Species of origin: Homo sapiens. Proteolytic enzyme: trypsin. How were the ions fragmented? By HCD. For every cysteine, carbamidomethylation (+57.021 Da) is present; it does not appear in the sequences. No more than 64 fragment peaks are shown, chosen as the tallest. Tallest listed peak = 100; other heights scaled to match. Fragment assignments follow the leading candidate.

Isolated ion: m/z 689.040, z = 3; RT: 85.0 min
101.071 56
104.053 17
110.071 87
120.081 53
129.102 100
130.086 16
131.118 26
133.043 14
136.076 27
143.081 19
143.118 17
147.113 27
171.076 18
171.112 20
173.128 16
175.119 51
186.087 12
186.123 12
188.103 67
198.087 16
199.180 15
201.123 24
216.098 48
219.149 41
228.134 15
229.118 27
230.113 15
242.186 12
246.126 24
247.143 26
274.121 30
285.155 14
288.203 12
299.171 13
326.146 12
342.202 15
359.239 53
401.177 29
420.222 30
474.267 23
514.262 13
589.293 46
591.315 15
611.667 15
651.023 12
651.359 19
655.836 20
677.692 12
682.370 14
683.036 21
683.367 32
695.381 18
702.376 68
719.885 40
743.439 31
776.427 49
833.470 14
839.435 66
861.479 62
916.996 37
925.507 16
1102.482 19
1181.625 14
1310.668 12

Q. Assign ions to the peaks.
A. 175.119 -> y1 +R; 288.203 -> y2 +L; 359.239 -> y3 +A; 474.267 -> y4 +D; 589.293 -> y5 +D; 702.376 -> y6 +L; 839.435 -> y7 +H; 420.222 -> y7++; 1181.625 -> y10 +TQL; 591.315 -> y10++; 1310.668 -> y11 +E; 655.836 -> y11++; 719.885 -> y12++ +K; 776.427 -> y13++ +L; 861.479 -> y15++ +GI; 925.507 -> y16++ +Q; 651.023 -> y17+++ +T; 216.098 -> b2 +NT; 401.177 -> b4 +QG; 514.262 -> b5 +I; 682.370 -> b12++; 916.996 -> y16-NH3++; 198.087 -> b2-H2O; 326.146 -> b3-H2O; 188.103 -> a2; 683.036 -> parent-H2O+++; 683.367 -> parent-NH3+++; 143.118 -> GI-CO internal; 171.112 -> GI internal; 186.087 -> QG internal; 201.123 -> LD-CO internal; 229.118 -> LD internal; 230.113 -> TQ internal; 242.186 -> LK internal; 299.171 -> QGI internal; 101.071 -> Q immonium; 110.071 -> H immonium; 651.359 -> y17+++ 13C

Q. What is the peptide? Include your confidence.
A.
- NTQGILKETQLHLDDALR (confidence 99%)